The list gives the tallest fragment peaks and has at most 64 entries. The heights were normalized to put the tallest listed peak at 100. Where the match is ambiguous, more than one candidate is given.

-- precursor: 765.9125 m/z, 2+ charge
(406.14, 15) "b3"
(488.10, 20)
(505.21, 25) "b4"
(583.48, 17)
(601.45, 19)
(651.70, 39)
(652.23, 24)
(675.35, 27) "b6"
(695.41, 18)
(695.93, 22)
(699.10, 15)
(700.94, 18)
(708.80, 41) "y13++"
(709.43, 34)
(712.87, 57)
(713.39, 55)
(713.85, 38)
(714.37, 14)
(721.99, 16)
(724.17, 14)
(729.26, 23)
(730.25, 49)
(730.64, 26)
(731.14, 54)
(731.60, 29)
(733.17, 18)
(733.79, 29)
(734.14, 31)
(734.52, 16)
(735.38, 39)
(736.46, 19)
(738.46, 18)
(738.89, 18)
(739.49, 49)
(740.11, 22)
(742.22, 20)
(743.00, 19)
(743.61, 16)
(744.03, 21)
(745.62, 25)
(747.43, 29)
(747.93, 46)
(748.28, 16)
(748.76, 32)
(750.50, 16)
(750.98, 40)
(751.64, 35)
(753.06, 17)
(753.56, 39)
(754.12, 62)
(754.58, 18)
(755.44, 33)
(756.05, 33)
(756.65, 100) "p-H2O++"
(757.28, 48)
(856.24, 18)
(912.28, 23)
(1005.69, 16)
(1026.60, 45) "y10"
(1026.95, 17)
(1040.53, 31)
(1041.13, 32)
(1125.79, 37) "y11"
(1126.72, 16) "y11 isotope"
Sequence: NKYVGLSSTGITYK [probable, 90%]
PTMs: none | Formula: C69H111N17O22 | Matched intensity: 16% | Cleavages seen: 4 of 13 | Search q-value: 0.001 | Precursor neutral mass: 1529.810 Da | Order not shown by the fragments: K2-Y3, G5-L6, S7-K14

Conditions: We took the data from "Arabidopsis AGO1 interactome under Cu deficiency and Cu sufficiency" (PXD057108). Taxonomy: Arabidopsis thaliana. Experimental condition: strain: Col-0; material: seedlings; time: 12 days growth; extract: Strep-Tactin affinity purification of TST-AGO1 complexes. The enzyme used for digestion was trypsin. Instrument: Orbitrap Fusion; fragmentation: CID. Fragment m/z values are accurate only to about 0.5.